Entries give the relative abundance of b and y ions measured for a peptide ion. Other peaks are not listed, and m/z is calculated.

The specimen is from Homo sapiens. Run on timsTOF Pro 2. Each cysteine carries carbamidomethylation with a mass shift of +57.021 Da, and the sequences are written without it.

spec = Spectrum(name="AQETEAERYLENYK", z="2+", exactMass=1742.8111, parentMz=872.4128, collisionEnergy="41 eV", mz=[424.219, 553.262, 666.346, 759.316, 829.409, 915.417, 985.510, 1185.590, 1191.564, 1415.680, 1544.723], intensity=[999, 291, 541, 291, 59, 291, 172, 65, 113, 529, 399], annotation=["y3", "y4", "y5", "b7", "y6", "b8", "y7", "y9", "b10", "y11", "y12"])

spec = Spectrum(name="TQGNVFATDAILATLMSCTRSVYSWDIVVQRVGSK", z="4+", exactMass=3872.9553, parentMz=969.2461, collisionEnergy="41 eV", mz=[230.114, 287.135, 401.178, 436.769, 493.311, 500.246, 546.336, 647.315, 674.394, 687.380, 718.352, 773.463, 819.400, 934.427, 985.615, 1076.530, 1100.642, 1114.068, 1118.548, 1169.580, 1179.588, 1236.130, 1286.654, 1322.173, 1378.715, 1387.667], intensity=[232, 414, 285, 501, 114, 999, 340, 572, 353, 164, 473, 241, 148, 223, 170, 433, 71, 275, 275, 421, 136, 170, 646, 306, 272, 84], annotation=["b2", "b3", "b4", "y8²⁺", "y9²⁺", "b5", "y5", "b6", "y6", "y12²⁺", "b7", "y7", "b8", "b9", "y9", "b20²⁺", "y10", "y19²⁺", "b11", "b22²⁺", "y20²⁺", "y21²⁺", "y22²⁺", "y23²⁺", "y24²⁺", "b25²⁺"])

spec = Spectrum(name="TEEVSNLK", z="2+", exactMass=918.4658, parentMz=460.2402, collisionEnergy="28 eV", mz=[231.098, 260.197, 360.140, 374.240, 461.272, 560.340, 689.383, 773.368, 818.425], intensity=[624, 641, 482, 530, 641, 883, 999, 263, 650], annotation=["b2", "y2", "b3", "y3", "y4", "y5", "y6", "b7", "y7"])

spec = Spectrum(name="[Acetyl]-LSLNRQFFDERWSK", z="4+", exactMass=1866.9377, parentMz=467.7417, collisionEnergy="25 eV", mz=[557.769, 705.368, 756.871, 820.395, 967.463], intensity=[902, 728, 999, 742, 479], annotation=["y8²⁺", "y5", "y11²⁺", "y6", "y7"])

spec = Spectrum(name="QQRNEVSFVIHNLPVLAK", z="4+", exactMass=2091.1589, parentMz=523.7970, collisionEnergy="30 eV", mz=[218.150, 331.234, 421.709, 430.302, 446.274, 502.816, 527.268, 527.355, 640.439, 656.311, 669.401, 669.849, 718.935, 754.482, 755.379, 842.411, 881.473, 891.541, 1004.625, 1088.548, 1103.693], intensity=[910, 648, 505, 630, 380, 500, 999, 285, 446, 500, 672, 874, 666, 690, 719, 285, 428, 54, 476, 357, 351], annotation=["y2", "y3", "b7²⁺", "y4", "y8²⁺", "y9²⁺", "b4", "y5", "y6", "b5", "y12²⁺", "b11²⁺", "y13²⁺", "y7", "b6", "b7", "b15²⁺", "y8", "y9", "b9", "y10"])

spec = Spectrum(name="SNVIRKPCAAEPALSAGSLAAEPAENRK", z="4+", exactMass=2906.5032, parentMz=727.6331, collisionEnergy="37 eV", mz=[357.698, 417.257, 493.257, 546.299, 617.337, 697.864, 700.860, 714.389, 797.922, 843.432, 905.467, 905.968, 914.469, 985.506, 1098.590, 1185.622, 1226.631, 1400.713], intensity=[999, 424, 696, 333, 466, 563, 527, 642, 648, 751, 672, 763, 272, 412, 412, 321, 309, 67], annotation=["y6²⁺", "y3", "y9²⁺", "y4", "y5", "b13²⁺", "y14²⁺", "y6", "b15²⁺", "y7", "b18²⁺", "y18²⁺", "y8", "y9", "y10", "y11", "b11", "y14"])